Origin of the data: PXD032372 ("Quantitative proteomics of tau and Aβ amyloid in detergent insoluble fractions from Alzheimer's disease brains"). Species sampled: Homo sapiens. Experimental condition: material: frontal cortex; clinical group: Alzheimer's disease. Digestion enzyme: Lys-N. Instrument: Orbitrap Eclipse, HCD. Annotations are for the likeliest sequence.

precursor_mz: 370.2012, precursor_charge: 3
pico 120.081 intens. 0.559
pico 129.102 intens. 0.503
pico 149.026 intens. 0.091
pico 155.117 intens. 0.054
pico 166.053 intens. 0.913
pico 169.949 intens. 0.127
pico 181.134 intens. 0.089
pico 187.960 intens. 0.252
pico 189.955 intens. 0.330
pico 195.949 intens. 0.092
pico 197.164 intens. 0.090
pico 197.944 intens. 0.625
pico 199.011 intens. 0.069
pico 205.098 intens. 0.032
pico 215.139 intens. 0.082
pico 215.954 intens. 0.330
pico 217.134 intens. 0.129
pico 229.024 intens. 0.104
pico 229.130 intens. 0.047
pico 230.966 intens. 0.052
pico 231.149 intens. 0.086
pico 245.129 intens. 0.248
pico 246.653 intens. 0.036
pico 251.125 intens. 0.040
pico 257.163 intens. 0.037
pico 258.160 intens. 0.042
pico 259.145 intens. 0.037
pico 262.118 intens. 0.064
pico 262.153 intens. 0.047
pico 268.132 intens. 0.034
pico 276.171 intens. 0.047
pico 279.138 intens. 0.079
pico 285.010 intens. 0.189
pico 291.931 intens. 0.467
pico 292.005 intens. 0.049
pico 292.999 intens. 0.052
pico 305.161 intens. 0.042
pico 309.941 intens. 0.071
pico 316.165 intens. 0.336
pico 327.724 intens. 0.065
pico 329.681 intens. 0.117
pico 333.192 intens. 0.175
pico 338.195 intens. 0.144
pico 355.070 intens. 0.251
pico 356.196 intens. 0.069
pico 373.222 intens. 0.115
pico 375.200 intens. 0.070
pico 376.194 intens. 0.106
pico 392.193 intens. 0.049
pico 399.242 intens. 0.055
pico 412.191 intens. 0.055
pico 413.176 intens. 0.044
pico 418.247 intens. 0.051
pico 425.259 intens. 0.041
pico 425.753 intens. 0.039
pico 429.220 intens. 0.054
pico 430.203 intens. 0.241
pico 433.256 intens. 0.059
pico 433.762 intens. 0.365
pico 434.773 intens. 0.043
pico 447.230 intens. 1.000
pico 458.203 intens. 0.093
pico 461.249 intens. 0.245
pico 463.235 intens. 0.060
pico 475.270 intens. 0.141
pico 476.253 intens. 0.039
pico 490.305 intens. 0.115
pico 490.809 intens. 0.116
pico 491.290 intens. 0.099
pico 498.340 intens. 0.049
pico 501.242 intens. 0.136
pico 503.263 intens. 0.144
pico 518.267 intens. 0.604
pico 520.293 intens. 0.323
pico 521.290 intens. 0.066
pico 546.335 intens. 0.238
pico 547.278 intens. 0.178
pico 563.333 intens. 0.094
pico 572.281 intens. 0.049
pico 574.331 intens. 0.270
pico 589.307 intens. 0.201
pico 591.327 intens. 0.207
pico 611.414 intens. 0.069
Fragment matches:
mz,ion
333.192,y3
447.230,y4
518.267,y5
589.307,y6
276.171,b2
373.222,b3
520.293,b4
591.327,b5
229.130,y2-17
316.165,y3-17
429.220,y4-18
430.203,y4-17
501.242,y5-17
251.125,y5-17(2+)
572.281,y6-17
258.160,b2-18
259.145,b2-17
356.196,b3-17
503.263,b4-17
563.333,a5
463.235,internal FPFA
120.081,immonium F
Rank 1: KFPFAANSRA
Confidence: 0.99
Mods: none | Formula: C51H77N15O13 | Calculated monoisotopic mass: 1107.5825 Da | Precursor error: -0.7 ppm | Share of listed intensity explained: 34% | Bond coverage: 6 of 9 | Protein: Dihydrolipoyl dehydrogenase, mitochondrial (DLD, P09622) | Residues: 420-429 | Species: Homo sapiens